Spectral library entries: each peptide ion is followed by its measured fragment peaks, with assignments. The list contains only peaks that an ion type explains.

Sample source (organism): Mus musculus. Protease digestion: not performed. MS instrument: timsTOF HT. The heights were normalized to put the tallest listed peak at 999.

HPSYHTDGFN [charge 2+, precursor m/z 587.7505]
280.1283   145 y2
320.1225   61 y3-NH3
322.1543   72 b3
337.1485   55 y3
410.6700   84 b7-H2O 2+
419.6783   235 b7 2+
439.1805   174 b8-H2O 2+
448.1871   264 b8 2+
467.2043   64 b4-H2O
485.2136   66 b4
489.2119   70 int. SYHT
510.2151   96 y9-H2O 2+
510.7031   138 y9-NH3 2+
510.7155   116 y9-H2O 2+ 13C
512.7174   157 b9-H2O 2+
519.2227   97 y9 2+
521.7216   613 b9 2+
553.2231   68 y5
578.7422   999 precursor-H2O 2+
594.2769   55 a5
622.2742   288 b5
690.2862   92 y6
723.3169   57 b6
877.3524   58 b8-H2O
895.3816   69 b8
940.3821   66 y8
1037.4243   506 y9
Confidence: 99%

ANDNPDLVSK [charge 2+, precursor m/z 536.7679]
234.1408   90 y2
301.1116   75 b3
333.2113   78 y3
378.2006   59 y7-NH3 2+
398.1324   74 b4-NH3
415.1503   64 b4
442.1551   70 int. DNPD
446.2977   134 y4
492.7320   65 y9-NH3 2+
561.3237   80 y5
658.3789   999 y6
772.4225   197 y7
887.4453   485 y8
Confidence: 99%

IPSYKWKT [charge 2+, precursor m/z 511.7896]
211.1413   20 b2
248.1598   34 y2
330.1429   53 int. PSY-H2O
348.1553   41 int. PSY
379.1973   52 int. SYK
406.7201   54 y6 2+
434.2374   43 y3
443.2521   20 b7-H2O 2+
446.2383   47 y7-H2O 2+
452.2596   26 b7 2+
455.2442   999 y7 2+
476.2530   130 int. PSYK
478.2407   18 int. YKW
502.7788   37 precursor-H2O 2+
562.3356   123 y4
565.2755   122 int. SYKW
606.3350   64 int. YKWK
662.3322   115 int. PSYKW
725.3983   66 y5
790.4260   60 int. PSYKWK
794.4163   34 y6-H2O
812.4308   317 y6
891.4714   54 y7-H2O
903.5077   30 b7
909.4810   142 y7
910.4851   142 y7 13C
Confidence: 99%

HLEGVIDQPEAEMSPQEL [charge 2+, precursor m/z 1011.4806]
243.1322   40 y2-H2O
355.1592   89 int. QPE
380.1960   96 b3
389.2018   75 y3
468.2529   54 y4-H2O
469.2307   26 y4-NH3
486.2459   29 b9-H2O 2+
486.2581   999 y4
536.2825   187 b5
573.2883   402 y5
649.3719   169 b6
659.8149   54 b12 2+
704.3248   64 y6
764.3902   30 b7
768.8468   36 b14 2+
833.3687   81 y7
892.4584   466 b8
937.4286   45 b17-NH3 2+
945.9387   106 b17 2+
1002.4788   54 precursor-H2O 2+
1002.9761   115 precursor-NH3 2+
1033.4550   34 y9
1130.5024   180 y10
1189.5793   36 b11
1258.5634   43 y11
1318.6349   26 b12
1355.5587   28 y12-H2O
Confidence: 99%